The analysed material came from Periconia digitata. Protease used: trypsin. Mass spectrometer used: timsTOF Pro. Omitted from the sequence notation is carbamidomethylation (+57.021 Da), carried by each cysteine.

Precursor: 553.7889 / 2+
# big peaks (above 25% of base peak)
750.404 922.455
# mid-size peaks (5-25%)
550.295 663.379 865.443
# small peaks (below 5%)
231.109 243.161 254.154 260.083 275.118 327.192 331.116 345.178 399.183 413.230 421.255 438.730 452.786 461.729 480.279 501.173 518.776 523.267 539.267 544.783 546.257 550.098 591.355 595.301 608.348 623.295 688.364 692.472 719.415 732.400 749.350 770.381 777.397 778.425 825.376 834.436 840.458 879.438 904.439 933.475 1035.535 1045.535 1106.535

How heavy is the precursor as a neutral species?
1105.563 Da, where the mass equals 2 times (m/z − 1.00728).

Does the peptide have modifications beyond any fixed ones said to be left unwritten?
None.

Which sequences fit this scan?
ALGDSIEFVR [0.99]

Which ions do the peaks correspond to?
421.255 y3, 461.729 y8++, 544.783 parent-H2O++, 550.295 y4, 663.379 y5, 732.400 y6-H2O, 750.404 y6, 865.443 y7, 904.439 y8-H2O, 922.455 y8, 1035.535 y9

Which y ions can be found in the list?
y3, y4, y5, y6, y7, y8 and y9.

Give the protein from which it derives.
Importin-95 (PDIGIT_LOCUS9614, A0A9W4UHX7), residues 199 to 208.

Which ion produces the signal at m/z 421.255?
m/z 421.255 represents y3, namely the last 3 residues (FVR), charge 1+.